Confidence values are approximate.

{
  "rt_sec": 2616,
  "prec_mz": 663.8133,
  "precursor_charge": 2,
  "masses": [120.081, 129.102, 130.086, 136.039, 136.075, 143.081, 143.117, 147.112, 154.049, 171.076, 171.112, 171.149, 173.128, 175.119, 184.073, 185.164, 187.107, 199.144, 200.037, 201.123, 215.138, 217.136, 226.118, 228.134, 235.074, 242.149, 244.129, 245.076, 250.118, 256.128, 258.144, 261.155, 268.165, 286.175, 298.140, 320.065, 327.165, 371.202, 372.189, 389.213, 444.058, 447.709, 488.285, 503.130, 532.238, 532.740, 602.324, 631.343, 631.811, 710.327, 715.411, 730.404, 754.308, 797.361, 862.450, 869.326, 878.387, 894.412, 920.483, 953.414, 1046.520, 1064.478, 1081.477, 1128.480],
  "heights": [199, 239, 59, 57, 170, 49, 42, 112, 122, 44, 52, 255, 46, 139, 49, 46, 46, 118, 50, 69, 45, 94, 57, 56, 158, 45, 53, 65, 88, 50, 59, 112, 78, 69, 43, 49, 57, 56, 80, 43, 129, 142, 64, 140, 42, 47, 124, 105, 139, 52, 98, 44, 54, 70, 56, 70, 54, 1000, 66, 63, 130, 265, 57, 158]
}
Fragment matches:
175.12 → y1 +R
710.33 → y5
797.36 → y6 +S
894.41 → y7 +P
447.71 → y7++
1128.48 → y9 +SM(+15.99)
199.14 → b2 +VV
286.18 → b3 +S
1064.48 → y9-CH4SO
268.17 → b3-H2O
171.15 → a2
631.81 → precursor-CH4SO++
120.08 → Imm-F
Candidate: VVSM(+15.99)PSC(+57.02)EVFR (0.99)
Monoisotopic mass: 1325.6108 Da | Mass error: +0.9 ppm | Matched intensity: 41% | Residues whose order the peaks leave open: C7-F10

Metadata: The protease here was trypsin. Fragmentation: HCD.